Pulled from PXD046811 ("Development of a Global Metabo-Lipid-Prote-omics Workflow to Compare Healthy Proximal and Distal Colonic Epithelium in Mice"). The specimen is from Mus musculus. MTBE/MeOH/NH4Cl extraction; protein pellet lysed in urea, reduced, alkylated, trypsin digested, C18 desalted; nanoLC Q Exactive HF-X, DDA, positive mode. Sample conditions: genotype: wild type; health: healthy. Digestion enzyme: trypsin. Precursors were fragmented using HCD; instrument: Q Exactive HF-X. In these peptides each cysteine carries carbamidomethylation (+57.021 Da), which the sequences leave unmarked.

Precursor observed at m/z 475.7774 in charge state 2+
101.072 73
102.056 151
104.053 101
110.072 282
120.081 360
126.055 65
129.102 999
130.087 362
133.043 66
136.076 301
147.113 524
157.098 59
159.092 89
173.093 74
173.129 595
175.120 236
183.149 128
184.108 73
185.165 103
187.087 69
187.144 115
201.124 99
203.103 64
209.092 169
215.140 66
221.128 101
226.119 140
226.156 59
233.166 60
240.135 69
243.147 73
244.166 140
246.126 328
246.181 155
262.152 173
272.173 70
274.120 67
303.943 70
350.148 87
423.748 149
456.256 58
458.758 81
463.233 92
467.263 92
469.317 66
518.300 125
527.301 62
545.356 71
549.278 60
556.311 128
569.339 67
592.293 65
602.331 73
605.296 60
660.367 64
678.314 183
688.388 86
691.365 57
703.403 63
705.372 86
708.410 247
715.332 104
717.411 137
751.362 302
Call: NKYWLVK
Estimated probability: 98%
Elemental formula: C47H71N11O10
Mass error: +1.8 ppm
Bonds covered: 4 of 6
Protein match: Procathepsin L (Ctsl, P06797)
Organism: Mus musculus
Stretches of unproven order: N1-K2, Y3-W4
Annotated peaks:
  129.10 y1-H2O
  147.11 y1
  130.09 y1-NH3
  136.08 imm Y
  708.41 y5
  246.18 y2
  226.12 b2-NH3
  463.23 int. YWL
  467.26 parent-NH3++
  159.09 imm W
  705.37 b5
  243.15 b2
  592.29 b4